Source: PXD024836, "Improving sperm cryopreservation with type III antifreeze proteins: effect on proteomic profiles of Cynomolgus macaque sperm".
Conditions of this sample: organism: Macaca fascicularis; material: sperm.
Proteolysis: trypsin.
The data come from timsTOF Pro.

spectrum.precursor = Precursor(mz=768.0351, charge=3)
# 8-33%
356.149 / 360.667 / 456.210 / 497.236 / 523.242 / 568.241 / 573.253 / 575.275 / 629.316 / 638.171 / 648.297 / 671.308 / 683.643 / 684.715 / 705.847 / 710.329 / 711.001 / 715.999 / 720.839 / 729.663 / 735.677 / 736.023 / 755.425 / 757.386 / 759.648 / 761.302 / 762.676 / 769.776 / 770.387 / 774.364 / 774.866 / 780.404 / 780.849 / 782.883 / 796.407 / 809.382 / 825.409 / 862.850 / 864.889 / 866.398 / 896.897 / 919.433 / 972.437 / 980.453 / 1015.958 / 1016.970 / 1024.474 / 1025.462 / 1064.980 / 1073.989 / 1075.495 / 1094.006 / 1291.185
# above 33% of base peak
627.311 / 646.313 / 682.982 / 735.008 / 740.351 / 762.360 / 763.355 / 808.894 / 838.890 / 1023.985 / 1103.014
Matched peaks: 627.311 -> y6 | 740.351 -> y13(2+) | 808.894 -> y14(2+) | 980.453 -> y17(2+) | 1023.985 -> y18(2+) | 682.982 -> y18(3+) | 715.999 -> y19(3+) | 735.008 -> y20(3+) | 646.313 -> b12(2+) | 710.329 -> b13(2+) | 774.364 -> b14(2+) | 972.437 -> b18(2+) | 1015.958 -> b19(2+) | 456.210 -> y4-NH3 | 866.398 -> y8-NH3 | 497.236 -> y9-H2O(2+) | 1064.980 -> y19-NH3(2+) | 762.360 -> precursor-NH3(3+) | 774.866 -> b14(2+) M+1
Putative peptide: VGVSNTQHSIMHQQQPGNSPR
Certainty: probable, 90%
Next best: none close
Modified residues: none | Precursor error: -8.6 ppm | Matched intensity: 39% | Cleavages seen: 12 of 20 | Neutral mass: 2301.083 Da | Residues whose order the peaks leave open: N5-Q7, S9-H12, P16-N18, P20-R21